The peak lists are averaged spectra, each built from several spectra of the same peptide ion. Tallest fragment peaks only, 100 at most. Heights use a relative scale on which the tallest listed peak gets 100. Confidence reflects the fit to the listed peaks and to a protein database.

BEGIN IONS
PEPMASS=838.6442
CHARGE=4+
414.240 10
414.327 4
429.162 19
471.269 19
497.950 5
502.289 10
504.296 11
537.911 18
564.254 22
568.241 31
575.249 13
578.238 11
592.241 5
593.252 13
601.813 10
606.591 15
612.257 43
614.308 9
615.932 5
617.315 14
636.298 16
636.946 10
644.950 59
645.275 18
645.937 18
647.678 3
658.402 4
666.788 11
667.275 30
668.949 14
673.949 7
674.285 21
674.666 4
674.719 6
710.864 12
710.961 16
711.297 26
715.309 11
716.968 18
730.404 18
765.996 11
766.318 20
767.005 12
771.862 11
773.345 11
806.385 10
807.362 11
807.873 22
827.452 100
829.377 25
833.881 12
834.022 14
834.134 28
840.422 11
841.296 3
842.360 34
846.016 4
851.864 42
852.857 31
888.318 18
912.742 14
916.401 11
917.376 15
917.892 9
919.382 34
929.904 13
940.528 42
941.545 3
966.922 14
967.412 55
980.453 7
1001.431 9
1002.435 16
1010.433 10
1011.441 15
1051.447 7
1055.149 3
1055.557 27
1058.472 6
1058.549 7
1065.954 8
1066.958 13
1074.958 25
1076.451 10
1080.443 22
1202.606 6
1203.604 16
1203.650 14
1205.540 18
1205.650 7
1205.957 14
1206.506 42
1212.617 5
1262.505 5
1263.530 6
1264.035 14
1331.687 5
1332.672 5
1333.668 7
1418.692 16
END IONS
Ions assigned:
y4 502.289
y5 617.315
y6 730.404
y7 827.452
y8 940.528
y9 1055.557
y10 1202.606
y10^2 601.813
y11 1331.687
y12 1418.692
b12^2 667.275
b16^2 917.892
b16^3 612.257
b17^2 967.412
b17^3 645.275
b18^3 674.285
b20^3 766.318
b21^2 1206.506
b22^3 842.360
b18-NH3^2 1002.435
b19-NH3^2 1066.958
p-H2O^4 834.134
y8 iso1 941.545
y11 iso1 1332.672
y11 iso2 1333.668
Assignment: KMDN(+0.98)C(+57.02)KPC(+57.02)GGAIPLC(+57.02)MVSEFDLPLDLVDR
Reliability: probable
Molecular formula: C142H231N37O46S5 | Order taken from the database: K1-I12, P13-M16, L26-R29

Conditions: Source species: Zea mays. Ions fragmented via CID.